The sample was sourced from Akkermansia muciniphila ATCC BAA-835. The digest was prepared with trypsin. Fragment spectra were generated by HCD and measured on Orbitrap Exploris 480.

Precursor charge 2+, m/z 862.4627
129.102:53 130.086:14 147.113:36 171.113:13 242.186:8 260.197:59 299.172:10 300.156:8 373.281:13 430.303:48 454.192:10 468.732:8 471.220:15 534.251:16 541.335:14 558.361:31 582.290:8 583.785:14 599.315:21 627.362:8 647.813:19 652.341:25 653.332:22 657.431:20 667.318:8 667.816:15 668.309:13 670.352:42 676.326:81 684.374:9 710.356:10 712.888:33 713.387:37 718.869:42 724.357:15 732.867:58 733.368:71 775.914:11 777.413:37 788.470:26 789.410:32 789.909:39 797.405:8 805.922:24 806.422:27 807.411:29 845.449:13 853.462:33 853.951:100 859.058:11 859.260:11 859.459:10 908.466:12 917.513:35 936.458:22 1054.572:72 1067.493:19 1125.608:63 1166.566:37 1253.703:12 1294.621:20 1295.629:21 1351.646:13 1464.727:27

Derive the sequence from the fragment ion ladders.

With a charge of 2+, the precursor at m/z 862.4627 amounts to 1722.911 Da as a neutral molecule.

We read the y series from the C-terminus, starting from water plus a proton (19.018):
y1 147.113: +128.095 = K
y2 260.197: +113.084 = L/I
y3 373.281: +113.084 = L/I
y4 430.303: +57.022 = G
y5 558.361: +128.058 = Q
y6 657.431: +99.070 = V
y7 788.470: +131.039 = M
y8 917.513: +129.043 = E
y9 1054.572: +137.059 = H
y10 1125.608: +71.036 = A
y11 1253.703: +128.095 = K
Gap from the last y ion to MH+: 470.22 = an open gap

Start at 1.007 (a proton) and follow the b series from the N-terminus:
b2 171.113: +170.106 = a mass that would fit A + V, or G + L/I
b3 300.156: +129.043 = E
b5 471.220: +171.064 = a mass that would fit G + N
b6 599.315: +128.095 = K
b7 670.352: +71.037 = A
b8 807.411: +137.059 = H
b9 936.458: +129.047 = E
b10 1067.493: +131.035 = M
b11 1166.566: +99.073 = V
b12 1294.621: +128.055 = Q
b13 1351.646: +57.025 = G
b14 1464.727: +113.081 = L/I
Last b ion to whole peptide (MH+, less water): 241.18 = a mass that would fit K + L/I

Together the steps give (170.106 Da)E(171.064 Da)KAHEMVQGLLK, with each open stretch written as its mass. Read L as L or I.

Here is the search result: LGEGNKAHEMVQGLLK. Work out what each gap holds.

170.106: LG, 170.106 by calculation
171.064: GN, 171.064 by calculation
Whole peptide: calculated 1722.909 Da, measured 1722.911.

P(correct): 99%
Ions assigned:
- precursor-NH3++, 853.951
- b13++, 676.326
- y9, 1054.572
- b14++ M+1, 733.368
- y10, 1125.608
- y2, 260.197
- b14++, 732.867
- y1-H2O, 129.102
- y4, 430.303
- b7, 670.352
- b15++ M+1, 789.909
- b11, 1166.566
- y13++ M+1, 713.387
- y14++, 777.413
- y1, 147.113
- y8, 917.513
- y13++, 712.888
- precursor-H2O++, 853.462
- b15++, 789.410
- y5, 558.361
- b8, 807.411
- y15++ M+1, 806.422
- b14, 1464.727
- y7, 788.470
- b7-H2O, 652.341
- y15++, 805.922
- b9, 936.458
- b6, 599.315
- b12 M+1, 1295.629
- b12, 1294.621
- y6, 657.431
- b10, 1067.493
- b12++, 647.813
- b10++, 534.251
- b14-NH3++, 724.357
- b13-NH3++, 667.816
- b5, 471.220
- y5-NH3, 541.335
- b11++, 583.785
- y1-NH3, 130.086
- b13, 1351.646
- b2, 171.113
- y3, 373.281
- y11, 1253.703
- int(QGL), 299.172
- b5-NH3, 454.192
- y12++, 684.374
- y2-H2O, 242.186
- b13-H2O++, 667.318
- b3, 300.156
- y15-NH3++, 797.405
- b9++, 468.732
- b6-NH3, 582.290